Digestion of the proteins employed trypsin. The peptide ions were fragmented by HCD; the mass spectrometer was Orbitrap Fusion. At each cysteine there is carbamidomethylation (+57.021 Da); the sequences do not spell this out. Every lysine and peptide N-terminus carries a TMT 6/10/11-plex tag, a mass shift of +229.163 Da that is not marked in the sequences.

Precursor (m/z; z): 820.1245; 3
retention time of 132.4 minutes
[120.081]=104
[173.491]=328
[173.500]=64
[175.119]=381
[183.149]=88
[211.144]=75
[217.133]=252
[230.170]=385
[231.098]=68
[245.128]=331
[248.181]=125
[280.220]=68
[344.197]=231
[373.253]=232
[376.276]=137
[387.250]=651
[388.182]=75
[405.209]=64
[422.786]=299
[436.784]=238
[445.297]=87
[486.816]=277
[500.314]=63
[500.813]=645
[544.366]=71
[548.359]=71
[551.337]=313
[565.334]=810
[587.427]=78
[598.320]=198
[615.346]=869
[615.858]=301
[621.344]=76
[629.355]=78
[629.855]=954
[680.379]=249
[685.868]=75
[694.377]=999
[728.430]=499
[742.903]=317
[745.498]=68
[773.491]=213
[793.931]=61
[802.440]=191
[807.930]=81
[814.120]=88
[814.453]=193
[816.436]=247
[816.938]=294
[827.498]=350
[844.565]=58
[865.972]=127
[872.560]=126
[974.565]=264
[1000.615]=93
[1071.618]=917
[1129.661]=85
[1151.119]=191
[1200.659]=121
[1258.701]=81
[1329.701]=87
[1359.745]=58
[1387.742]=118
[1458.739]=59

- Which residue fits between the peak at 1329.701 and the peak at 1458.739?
  The spacing comes out at 129.038. That corresponds to glutamate (E), residue mass 129.043.

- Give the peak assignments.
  {"175.119": "y1", "405.209": "y3", "615.346": "y5", "728.430": "y6", "827.498": "y7", "974.565": "y8", "1071.618": "y9", "1200.659": "y10", "1329.701": "y11", "1458.739": "y12", "587.427": "b1", "773.491": "b3", "387.250": "b3(2+)", "872.560": "b4", "436.784": "b4(2+)", "1000.615": "b5", "500.813": "b5(2+)", "1129.661": "b6", "565.334": "b6(2+)", "1258.701": "b7", "629.855": "b7(2+)", "1387.742": "b8", "694.377": "b8(2+)", "742.903": "b9(2+)", "816.436": "b10(2+)", "865.972": "b11(2+)", "388.182": "y3-17", "598.320": "y5-17", "621.344": "b7-17(2+)", "685.868": "b8-17(2+)", "807.930": "b10-17(2+)", "745.498": "a3", "844.565": "a4", "1359.745": "a8", "814.120": "parent-18(3+)", "814.453": "parent-17(3+)", "183.149": "int. LP-28", "211.144": "int. LP", "217.133": "int. PF-28", "231.098": "int. TE", "245.128": "int. PF", "344.197": "int. PFV", "120.081": "imm(F)", "230.170": "intact tag", "816.938": "b10(2+) iso1"}

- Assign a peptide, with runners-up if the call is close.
  KGEVQEEEPFVLPLTER
ID confidence: almost certain, 99%

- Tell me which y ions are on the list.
  y1, y3, y5, y6, y7, y8, y9, y10, y11 and y12.

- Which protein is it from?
  Titin (A0A480SN35), residues 9512 to 9528; number of other genes with the same peptide: 18.

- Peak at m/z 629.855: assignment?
  The signal at m/z 629.855 corresponds to b7(2+), namely the first 7 residues (KGEVQEE), charge 2+.